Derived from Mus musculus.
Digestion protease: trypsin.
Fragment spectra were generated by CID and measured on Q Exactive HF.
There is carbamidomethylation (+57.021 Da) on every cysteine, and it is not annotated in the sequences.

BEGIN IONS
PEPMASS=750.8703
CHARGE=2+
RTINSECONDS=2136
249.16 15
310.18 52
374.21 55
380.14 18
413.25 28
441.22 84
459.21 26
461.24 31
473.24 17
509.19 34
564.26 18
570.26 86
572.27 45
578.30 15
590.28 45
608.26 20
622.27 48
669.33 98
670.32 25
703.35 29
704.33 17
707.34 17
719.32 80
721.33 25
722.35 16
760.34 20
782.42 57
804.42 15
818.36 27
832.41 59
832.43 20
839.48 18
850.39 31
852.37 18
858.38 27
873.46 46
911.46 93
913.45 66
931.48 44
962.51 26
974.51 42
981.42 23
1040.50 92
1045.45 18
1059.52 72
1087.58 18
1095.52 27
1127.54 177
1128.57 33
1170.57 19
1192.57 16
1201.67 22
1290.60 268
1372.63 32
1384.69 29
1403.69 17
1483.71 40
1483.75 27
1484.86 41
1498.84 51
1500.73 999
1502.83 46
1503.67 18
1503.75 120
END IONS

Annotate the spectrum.
310.18 → y(2) +YK
441.22 → y(3) +M
570.26 → y(4) +E
669.33 → y(5) +V
782.42 → y(6) +I
911.46 → y(7) +E
1040.50 → y(8) +E
1127.54 → y(9) +S
564.26 → y(9)++
1290.60 → y(10) +Y
1403.69 → y(11) +I
374.21 → b(3) +PIY
461.24 → b(4) +S
590.28 → b(5) +E
719.32 → b(6) +E
832.41 → b(7) +I
931.48 → b(8) +V
572.27 → b(5)-H2O
804.42 → a(7)
1500.73 → precursor
459.21 → internal SEEI
509.19 → internal YSEE

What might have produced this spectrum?
PIYSEEIVEMYK
Match confidence: 99%
Next best: n/a

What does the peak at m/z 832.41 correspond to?
For m/z 832.41, the assignment is b(7): the first 7 residues (PIYSEEI), charge 1+.

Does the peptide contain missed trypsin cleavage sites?
None.